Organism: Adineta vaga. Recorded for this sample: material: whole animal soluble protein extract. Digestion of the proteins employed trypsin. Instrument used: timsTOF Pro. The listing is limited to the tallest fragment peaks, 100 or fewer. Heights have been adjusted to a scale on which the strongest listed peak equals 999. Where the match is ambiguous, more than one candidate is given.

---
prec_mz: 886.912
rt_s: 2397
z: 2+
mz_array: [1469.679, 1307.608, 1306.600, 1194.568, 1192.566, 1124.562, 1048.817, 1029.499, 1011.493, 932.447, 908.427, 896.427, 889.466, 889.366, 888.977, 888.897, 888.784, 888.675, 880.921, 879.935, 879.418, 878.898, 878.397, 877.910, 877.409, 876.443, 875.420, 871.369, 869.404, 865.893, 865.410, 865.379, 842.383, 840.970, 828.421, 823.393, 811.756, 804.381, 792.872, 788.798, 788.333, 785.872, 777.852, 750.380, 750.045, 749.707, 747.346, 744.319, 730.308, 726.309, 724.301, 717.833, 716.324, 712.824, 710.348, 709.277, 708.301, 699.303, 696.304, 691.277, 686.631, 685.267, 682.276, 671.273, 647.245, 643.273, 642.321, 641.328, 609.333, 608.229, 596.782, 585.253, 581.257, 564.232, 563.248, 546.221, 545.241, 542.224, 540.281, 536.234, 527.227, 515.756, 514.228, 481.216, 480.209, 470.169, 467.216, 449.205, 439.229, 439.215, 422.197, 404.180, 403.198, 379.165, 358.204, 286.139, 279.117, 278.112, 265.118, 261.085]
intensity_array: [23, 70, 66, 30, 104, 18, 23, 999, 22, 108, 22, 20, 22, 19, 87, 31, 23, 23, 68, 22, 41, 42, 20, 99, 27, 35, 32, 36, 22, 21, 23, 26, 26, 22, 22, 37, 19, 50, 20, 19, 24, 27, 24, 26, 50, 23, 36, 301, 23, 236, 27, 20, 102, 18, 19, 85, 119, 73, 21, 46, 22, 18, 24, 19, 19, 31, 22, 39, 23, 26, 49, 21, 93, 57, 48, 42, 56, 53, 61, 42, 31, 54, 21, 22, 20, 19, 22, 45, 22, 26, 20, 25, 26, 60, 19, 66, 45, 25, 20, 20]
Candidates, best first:
#1 TTTYNYPGAYTTTYR (confidence 99%)
Molecular formula: C80H113N19O27
Share of listed intensity explained: 57%
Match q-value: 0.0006
Observed mass: 1771.809 Da
What each peak is: y9 = 1029.499, b6 = 744.319, b6-H2O = 726.309, y8 = 932.447, y10 = 1192.566, a6 = 716.324, prec-H2O²⁺ = 877.910, b5 = 581.257, y11 iso1 = 1307.608, b3-H2O = 286.139, y11 = 1306.600, y4 = 540.281, b5-NH3 = 564.232, internal-TYNY = 542.224, y6 = 804.381, y10²⁺ = 596.782, b5-H2O = 563.248, b4-H2O = 449.205, y5 = 641.328, y7 = 875.420, y13²⁺ = 785.872, a4 = 439.215, internal-YN = 278.112, y12 = 1469.679, b4 = 467.216, y3 = 439.229, y9-H2O = 1011.493, internal-TY = 265.118, prec-NH3²⁺ = 878.397, y3-NH3 = 422.197, internal-TTYN = 480.209